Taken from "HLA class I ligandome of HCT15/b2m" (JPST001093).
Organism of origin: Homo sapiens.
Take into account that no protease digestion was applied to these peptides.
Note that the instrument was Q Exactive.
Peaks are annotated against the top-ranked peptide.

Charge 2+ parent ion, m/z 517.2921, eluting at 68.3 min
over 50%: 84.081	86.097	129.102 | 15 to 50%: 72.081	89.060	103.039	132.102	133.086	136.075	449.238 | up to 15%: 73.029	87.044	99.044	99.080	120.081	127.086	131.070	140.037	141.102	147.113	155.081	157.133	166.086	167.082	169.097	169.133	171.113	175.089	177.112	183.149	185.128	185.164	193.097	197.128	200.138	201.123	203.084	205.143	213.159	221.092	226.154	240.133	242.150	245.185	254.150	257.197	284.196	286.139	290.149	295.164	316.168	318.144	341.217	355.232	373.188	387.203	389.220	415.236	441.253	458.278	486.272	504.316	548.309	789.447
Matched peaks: immonium L/I (86.097), immonium Y (136.075), y1 (132.102), immonium V (72.081), y4 (449.238), int(PG) (155.081), b2 (203.084), int(PGY) (318.144), int(PG-CO) (127.086), b3 (316.168), a2 (175.089), b4 (387.203), y2 (295.164), b5 (486.272), int(IA) (185.128), y5 (548.309), int(IAV) (284.196), int(AV) (171.113), int(VP-CO) (169.133), int(GY-CO) (193.097), int(VP) (197.128), int(IA-CO) (157.133), int(VPG) (254.150), int(MIAV) (415.236), int(GY) (221.092), a5 (458.278)
Possible identities:
* AMIAVVPGYI	99%
Modifications: none
Precursor error: +1.8 ppm
Intensity explained: 52%
From protein: Dolichyl-diphosphooligosaccharide--protein glycosyltransferase subunit STT3A (STT3A, P46977)
Protein's organism: Homo sapiens
Observed mass: 1032.570 Da
Order not shown by the fragments: A1-M2, P7-G8